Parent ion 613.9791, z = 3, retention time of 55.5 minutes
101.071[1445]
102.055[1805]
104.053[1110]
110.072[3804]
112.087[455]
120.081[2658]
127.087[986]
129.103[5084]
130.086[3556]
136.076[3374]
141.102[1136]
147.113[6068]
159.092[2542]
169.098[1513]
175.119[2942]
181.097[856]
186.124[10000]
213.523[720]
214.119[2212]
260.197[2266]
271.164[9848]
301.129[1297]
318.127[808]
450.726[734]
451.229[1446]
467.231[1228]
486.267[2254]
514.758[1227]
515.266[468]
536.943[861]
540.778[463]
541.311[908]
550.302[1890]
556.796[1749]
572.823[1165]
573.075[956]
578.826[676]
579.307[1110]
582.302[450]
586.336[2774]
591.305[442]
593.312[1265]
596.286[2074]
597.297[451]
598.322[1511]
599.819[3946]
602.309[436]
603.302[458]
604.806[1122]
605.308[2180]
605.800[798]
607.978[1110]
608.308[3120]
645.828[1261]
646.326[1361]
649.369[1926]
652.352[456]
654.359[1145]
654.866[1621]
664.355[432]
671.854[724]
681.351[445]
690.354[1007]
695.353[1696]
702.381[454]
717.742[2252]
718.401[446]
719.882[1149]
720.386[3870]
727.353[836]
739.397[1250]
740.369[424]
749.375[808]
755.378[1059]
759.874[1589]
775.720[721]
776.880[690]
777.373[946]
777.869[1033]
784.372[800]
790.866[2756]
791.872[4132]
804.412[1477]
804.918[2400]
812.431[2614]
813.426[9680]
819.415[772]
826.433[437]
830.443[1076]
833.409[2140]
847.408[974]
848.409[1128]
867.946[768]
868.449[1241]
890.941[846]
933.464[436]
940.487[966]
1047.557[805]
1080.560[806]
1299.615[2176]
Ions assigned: b4(2+) 271.164; immonium Y 136.076; p-NH3(3+) 608.308; y1 175.119; immonium F 120.081; y6 812.431; y10 1299.615; b13(2+) 833.409; b9(2+) 596.286; y5 649.369; y4 550.302; immonium E 102.055; b11(2+) 695.353; b12-H2O(2+) 759.874; y3 451.229; immonium Q 101.071; b10(2+) M+1 646.326; b10(2+) 645.828; b8(2+) 514.758; p-H2O(3+) 607.978; y7 940.487; b4 541.311; b7(2+) 450.726; b5-NH3 652.352; immonium R-NH3 112.087
First choice: RRLDQCQQYVVFER (0.90)
Molecular formula: C79H126N26O23S | Precursor mass error: -3.0 ppm | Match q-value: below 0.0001 | Observed mass: 1838.915 Da

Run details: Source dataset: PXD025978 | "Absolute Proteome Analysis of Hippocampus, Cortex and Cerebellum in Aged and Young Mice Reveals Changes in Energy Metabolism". The sample comes from Mus musculus. Protease used: trypsin. For these measurements the instrument was Q Exactive HF and fragmentation was done by HCD.